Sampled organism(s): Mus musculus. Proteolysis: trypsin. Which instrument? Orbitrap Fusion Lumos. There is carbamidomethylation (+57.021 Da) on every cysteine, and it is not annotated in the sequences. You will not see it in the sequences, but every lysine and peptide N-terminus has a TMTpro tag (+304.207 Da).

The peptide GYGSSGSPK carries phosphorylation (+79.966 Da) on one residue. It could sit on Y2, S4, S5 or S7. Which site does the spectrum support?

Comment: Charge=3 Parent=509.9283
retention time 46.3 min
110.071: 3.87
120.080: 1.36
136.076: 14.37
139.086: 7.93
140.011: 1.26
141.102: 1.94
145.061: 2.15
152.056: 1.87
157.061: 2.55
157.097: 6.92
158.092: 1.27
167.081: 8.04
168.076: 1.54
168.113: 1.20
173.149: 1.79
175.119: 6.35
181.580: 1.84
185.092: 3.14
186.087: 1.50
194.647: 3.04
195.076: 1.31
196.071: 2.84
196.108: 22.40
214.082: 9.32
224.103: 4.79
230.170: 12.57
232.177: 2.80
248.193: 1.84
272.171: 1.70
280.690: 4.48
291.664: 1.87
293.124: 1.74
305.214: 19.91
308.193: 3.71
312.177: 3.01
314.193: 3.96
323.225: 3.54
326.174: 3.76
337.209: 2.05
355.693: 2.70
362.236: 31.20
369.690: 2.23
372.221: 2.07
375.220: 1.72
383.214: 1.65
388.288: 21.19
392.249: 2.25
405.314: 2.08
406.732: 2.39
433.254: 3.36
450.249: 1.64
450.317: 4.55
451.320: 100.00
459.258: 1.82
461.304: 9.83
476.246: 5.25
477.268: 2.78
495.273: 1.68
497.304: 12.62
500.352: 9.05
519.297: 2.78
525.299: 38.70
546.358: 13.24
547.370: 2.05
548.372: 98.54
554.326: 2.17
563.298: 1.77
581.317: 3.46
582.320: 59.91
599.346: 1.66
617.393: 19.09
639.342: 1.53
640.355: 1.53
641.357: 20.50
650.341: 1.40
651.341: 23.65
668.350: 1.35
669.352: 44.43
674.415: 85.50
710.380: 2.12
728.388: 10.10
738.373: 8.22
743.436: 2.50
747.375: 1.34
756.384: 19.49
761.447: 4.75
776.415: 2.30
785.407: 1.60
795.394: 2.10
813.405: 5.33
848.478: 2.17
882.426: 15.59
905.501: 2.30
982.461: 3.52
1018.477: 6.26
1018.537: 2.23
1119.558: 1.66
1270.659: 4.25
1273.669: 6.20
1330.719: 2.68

The signal assigned to b5 at 756.384 and b6 at 813.405 is compatible with S7 and not with S5. b4 at 669.352, b5 at 756.384 and b6 at 813.405: consistent with S7, not with S4. A fit to b2 at 525.299, b3 at 582.320 and b4 at 669.352 is obtained with S7 and not with Y2. The site of modification is S7; the peptide is GYGSSGS(ph)PK.

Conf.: 99%
What each peak is: 136.076 (immonium Y) | 145.061 (GS internal) | 305.214 (tag ion) | 362.236 (b1) | 451.320 (y1) | 477.268 (p-H3PO4^3+) | 497.304 (a2) | 525.299 (b2) | 548.372 (y2) | 554.326 (a3) | 582.320 (b3) | 617.393 (y3-H3PO4) | 641.357 (a4) | 651.341 (b4-H2O) | 669.352 (b4) | 674.415 (y4-H3PO4) | 728.388 (a5) | 738.373 (b5-H2O) | 756.384 (b5) | 761.447 (y5-H3PO4) | 785.407 (a6) | 795.394 (b6-H2O) | 813.405 (b6) | 848.478 (y6-H3PO4) | 882.426 (b7-H3PO4) | 905.501 (y7-H3PO4)